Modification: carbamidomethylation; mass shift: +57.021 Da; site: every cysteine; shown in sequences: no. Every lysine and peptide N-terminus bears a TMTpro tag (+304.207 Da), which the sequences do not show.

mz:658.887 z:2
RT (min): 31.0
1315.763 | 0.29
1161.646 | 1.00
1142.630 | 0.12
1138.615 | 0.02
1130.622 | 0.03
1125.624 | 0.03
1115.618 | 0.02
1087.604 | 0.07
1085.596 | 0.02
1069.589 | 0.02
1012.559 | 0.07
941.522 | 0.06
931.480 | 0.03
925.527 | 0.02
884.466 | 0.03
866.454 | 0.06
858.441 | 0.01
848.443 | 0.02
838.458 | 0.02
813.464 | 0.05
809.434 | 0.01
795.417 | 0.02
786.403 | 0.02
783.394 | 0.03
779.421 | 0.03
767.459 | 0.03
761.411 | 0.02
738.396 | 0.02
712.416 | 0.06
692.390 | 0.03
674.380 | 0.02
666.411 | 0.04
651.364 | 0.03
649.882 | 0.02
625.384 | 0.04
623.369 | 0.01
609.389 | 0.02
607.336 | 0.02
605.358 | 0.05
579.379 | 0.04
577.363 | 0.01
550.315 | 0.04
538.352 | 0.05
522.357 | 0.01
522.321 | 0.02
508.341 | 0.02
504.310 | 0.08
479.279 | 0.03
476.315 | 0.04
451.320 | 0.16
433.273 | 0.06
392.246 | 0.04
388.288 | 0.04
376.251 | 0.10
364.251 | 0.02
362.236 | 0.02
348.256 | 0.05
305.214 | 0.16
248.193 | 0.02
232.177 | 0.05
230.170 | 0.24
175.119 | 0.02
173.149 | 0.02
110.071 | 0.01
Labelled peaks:
451.320 y1
538.352 y2
625.384 y3
712.416 y4
813.464 y5
941.522 y7
376.251 b1
433.273 b2
504.310 b3
605.358 b4
692.390 b5
779.421 b6
866.454 b7
674.380 b5-18
761.411 b6-18
848.443 b7-18
348.256 a1
476.315 a3
577.363 a4
838.458 a7
649.882 parent-18^2+
305.214 whole tag
Top candidate: AGATSSSK
Certainty: 99%
Mods: only the fixed ones
Elemental formula: C43[13C]14H99N11[15N]4O19
Cleavages seen: 7 of 7
From protein: Leukocyte receptor cluster member 8 homolog (Leng8, Q8CBY3)
Location: 52-59
Taxon: Mus musculus
Order taken from the database: none

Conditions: Sample: Mus musculus. Enzymatic digestion was performed using trypsin. Acquisition was done on Orbitrap Fusion Lumos.